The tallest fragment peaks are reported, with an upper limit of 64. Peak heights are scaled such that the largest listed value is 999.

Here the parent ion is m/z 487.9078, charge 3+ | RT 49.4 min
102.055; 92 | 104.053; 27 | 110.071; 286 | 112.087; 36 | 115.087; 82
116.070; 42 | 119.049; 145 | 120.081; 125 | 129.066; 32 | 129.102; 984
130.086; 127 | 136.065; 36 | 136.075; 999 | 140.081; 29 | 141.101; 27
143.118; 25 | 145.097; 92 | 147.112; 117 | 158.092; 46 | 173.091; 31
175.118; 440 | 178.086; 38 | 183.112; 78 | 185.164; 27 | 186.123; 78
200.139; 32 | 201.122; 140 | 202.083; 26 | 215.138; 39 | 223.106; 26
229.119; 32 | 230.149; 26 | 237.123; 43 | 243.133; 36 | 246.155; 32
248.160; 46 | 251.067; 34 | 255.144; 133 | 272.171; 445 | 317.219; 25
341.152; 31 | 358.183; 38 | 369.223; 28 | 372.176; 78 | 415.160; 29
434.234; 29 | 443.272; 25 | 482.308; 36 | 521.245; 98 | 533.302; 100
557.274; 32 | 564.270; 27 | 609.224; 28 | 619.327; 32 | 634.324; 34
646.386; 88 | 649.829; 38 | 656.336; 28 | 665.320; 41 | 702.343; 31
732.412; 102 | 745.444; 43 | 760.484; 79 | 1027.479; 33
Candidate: YSNRLYTYEPR
Match probability: 99%
Next best: nothing close
Calculated mass: 1460.7048 Da
Explained intensity: 40%
Bonds covered: 7 of 10
Protein's organism: Homo sapiens
Neutral mass: 1460.702 Da
Order taken from the database: S2-R4, Y8-E9
Explained peaks: 136.075 -> immonium Y | 272.171 -> y2 | 175.118 -> y1 | 255.144 -> y2-NH3 | 521.245 -> b4 | 102.055 -> immonium E | 158.092 -> y1-NH3 | 665.320 -> y5 | 358.183 -> internal SNR | 649.829 -> y10²⁺ | 112.087 -> immonium R-NH3 | 634.324 -> b5 | 564.270 -> y4 | 223.106 -> a2

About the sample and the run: Sample source (organism): Homo sapiens. The sample: material: colon mucosa biopsy (sigmoid); clinical group: ulcerative colitis (non-inflamed tissue); method: nanoLC C18, Q Exactive Plus, positive DDA, label-free. The sample was digested using trypsin. The technique used to fragment the peptides was HCD.